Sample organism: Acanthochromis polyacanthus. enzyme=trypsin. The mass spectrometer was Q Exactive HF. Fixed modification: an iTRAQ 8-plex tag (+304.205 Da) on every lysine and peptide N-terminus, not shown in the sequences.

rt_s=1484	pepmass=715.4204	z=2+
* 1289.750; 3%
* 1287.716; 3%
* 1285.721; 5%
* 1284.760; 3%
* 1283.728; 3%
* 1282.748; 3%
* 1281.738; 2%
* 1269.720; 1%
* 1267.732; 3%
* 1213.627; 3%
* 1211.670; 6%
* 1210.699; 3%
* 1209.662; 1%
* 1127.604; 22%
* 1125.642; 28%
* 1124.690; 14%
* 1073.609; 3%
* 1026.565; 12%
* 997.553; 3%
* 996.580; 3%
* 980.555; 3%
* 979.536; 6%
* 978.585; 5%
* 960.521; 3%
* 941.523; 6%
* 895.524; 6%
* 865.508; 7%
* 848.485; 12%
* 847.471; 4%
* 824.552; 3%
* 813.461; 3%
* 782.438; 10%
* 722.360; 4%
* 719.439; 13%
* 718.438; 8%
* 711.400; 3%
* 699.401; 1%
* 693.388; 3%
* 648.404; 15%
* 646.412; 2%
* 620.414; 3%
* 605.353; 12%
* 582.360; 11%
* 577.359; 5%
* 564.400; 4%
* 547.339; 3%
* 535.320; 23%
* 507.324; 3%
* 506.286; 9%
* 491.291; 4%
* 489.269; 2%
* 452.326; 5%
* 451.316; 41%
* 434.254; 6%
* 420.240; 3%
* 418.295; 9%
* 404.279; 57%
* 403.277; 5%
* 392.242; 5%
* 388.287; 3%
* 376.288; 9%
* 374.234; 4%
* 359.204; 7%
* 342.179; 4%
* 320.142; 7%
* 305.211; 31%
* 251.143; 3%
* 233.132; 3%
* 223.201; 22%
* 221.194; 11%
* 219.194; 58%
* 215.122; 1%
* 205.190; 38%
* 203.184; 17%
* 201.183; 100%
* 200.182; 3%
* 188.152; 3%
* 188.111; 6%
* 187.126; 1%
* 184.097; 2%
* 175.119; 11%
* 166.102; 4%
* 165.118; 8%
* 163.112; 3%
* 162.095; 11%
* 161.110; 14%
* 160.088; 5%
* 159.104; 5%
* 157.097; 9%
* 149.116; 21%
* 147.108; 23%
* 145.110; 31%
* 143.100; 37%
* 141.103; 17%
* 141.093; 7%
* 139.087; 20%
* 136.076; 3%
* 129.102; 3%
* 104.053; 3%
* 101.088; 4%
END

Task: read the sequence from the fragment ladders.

The precursor has m/z 715.4204 and charge 2+, which gives a neutral mass of 1428.826 Da.

y ladder as read from the C-terminus, with water plus a proton (19.018) as the base:
y1 451.316: +432.298 = K(+304.21)
y2 582.360: +131.044 = M
y3 711.400: +129.040 = E
y4 782.438: +71.038 = A
y5 895.524: +113.086 = L/I
y6 1026.565: +131.041 = M
Delta mass, final y ion to intact peptide (MH+): 403.27 = V with the terminal +304.21

Reading from the N-terminal end, the b series starts at a proton (1.007):
b1 404.279: +403.272 = V with the terminal +304.21
b2 535.320: +131.041 = M
b3 648.404: +113.084 = L/I
b4 719.439: +71.035 = A
b5 848.485: +129.046 = E
b6 979.536: +131.051 = M
Mass difference, last b ion to MH+ minus H2O: 432.29 = K(+304.21)

The spectrum matches VMLAEMK, whose calculated mass is 1428.829 Da. Telling L from I takes more than these masses.

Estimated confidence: almost certain
Matched peaks: 451.316 -> y1 | 582.360 -> y2 | 711.400 -> y3 | 782.438 -> y4 | 895.524 -> y5 | 1026.565 -> y6 | 404.279 -> b1 | 535.320 -> b2 | 648.404 -> b3 | 719.439 -> b4 | 848.485 -> b5 | 979.536 -> b6 | 693.388 -> y3-18 | 376.288 -> a1 | 507.324 -> a2 | 620.414 -> a3 | 104.053 -> Imm-M | 305.211 -> whole tag
Probable second peptide in the scan: WQNNLLPSR/2 at m/z 716.40, with 175.119 -> y1 | 359.204 -> y3 | 813.461 -> y7 | 960.521 -> b5 | 1073.609 -> b6